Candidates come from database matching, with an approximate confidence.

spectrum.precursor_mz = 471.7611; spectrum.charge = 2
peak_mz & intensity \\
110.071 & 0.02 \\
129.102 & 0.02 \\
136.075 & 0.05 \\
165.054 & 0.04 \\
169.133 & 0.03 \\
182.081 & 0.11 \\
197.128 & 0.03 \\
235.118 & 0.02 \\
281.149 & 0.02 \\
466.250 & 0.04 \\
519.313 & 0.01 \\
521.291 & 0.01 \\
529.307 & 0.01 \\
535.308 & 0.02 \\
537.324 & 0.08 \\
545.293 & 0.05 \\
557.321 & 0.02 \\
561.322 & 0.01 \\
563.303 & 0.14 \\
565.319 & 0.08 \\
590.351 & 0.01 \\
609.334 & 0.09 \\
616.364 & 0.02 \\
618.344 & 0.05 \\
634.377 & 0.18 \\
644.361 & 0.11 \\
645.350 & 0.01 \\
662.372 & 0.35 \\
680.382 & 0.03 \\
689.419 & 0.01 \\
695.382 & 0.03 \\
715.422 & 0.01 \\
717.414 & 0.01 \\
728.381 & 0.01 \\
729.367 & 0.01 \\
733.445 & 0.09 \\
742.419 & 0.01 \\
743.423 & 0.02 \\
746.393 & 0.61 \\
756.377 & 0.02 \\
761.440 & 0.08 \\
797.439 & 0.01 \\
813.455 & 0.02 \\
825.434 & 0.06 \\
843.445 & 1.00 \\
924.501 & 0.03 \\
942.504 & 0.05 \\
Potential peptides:
#1 VPHRATVY [0.99]
Mods: none; Calculated mass: 941.5083 Da; Mass error: -0.7 ppm; Backbone bonds with an ion: 6 of 7; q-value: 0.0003; From protein: Protein arginine N-methyltransferase 7 (PRMT7, Q9NVM4); Protein positions: 174-181; Observed mass: 941.508 Da
Peak identities: 110.071 imm(H), 136.075 imm(Y), 169.133 a2, 182.081 y1, 197.128 b2, 235.118 int. PH, 281.149 y2, 466.250 int. HRAT, 561.322 b5, 563.303 int. PHRAT, 609.334 y5, 634.377 a6, 644.361 b6-H2O, 645.350 b6-NH3, 662.372 b6, 728.381 y6-H2O, 729.367 y6-NH3, 733.445 a7, 743.423 b7-H2O, 746.393 y6, 761.440 b7, 825.434 y7-H2O, 843.445 y7

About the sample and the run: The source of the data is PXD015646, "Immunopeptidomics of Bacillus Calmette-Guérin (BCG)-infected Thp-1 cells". Undigested sample; no protease applied. Instrument of acquisition: Orbitrap Fusion Lumos.